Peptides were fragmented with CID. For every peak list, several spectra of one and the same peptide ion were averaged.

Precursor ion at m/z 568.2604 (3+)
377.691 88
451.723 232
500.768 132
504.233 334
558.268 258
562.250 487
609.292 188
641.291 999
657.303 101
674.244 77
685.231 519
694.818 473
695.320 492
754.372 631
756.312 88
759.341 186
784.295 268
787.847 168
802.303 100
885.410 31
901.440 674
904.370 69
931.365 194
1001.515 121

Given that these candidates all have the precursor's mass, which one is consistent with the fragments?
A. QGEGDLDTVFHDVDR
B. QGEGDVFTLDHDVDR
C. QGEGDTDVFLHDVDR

Best fit: C
Compare the matched b and y ions: 5 for A, 6 for B and 10 for C.

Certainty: 0.99
Peak labels:
377.691	y_6²⁺
504.233	y_4
558.268	y_9²⁺
562.250	p-H2O³⁺
641.291	y_5
657.303	y_11-H2O²⁺
685.231	b_7-H2O
694.818	y_12²⁺
695.320	y_12²⁺ iso1
754.372	y_6
756.312	b_14-NH3²⁺
759.341	y_13²⁺
784.295	b_8-H2O
787.847	y_14²⁺
802.303	b_8
901.440	y_7
931.365	b_9-H2O